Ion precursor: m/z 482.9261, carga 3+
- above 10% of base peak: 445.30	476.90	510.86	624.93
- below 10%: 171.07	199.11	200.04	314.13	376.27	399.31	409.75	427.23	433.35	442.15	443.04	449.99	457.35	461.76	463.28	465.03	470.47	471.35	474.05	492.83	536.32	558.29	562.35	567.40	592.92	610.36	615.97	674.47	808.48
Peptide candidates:
1. VVDLMAHM(+15.99)ASK(+229.16): 0.98
PTMs: oxidation on M8 and a TMT 6/10/11-plex tag on K11; Molecular formula: C59[13C]4H108N15[15N]O18S2; Error: -0.6 ppm; Matched intensity: 89%; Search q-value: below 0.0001; From protein: Glyceraldehyde-3-phosphate dehydrogenase (GAPDH, P04406); Precursor neutral mass: 1445.756 Da
Explained peaks:
y9(2+): 624.93
parent-H2O(3+): 476.90
y6(2+) or y2-H2O: 445.30
y7(2+): 510.86
b2: 199.11
y8(2+): 567.40
a2: 171.07
y2: 463.28
y10(2+): 674.47
y9-H2O(2+): 615.97
b5: 558.29
y1: 376.27
b10(2+): 536.32
y5(2+): 409.75
b3: 314.13
b9(2+): 492.83
b8(2+): 457.35
b4: 427.23

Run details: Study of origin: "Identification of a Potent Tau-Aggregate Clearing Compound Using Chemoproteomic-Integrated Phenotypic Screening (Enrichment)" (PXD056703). Species: Homo sapiens. Conditions of this sample: strain: SH-SY5Y; material: cell lysate; extract: streptavidin enrichment of probe-labelled proteins. Proteolysis was carried out with trypsin. Precursors were fragmented using CID; instrument: Orbitrap Fusion Lumos. Fragment m/z values are accurate only to about 0.5.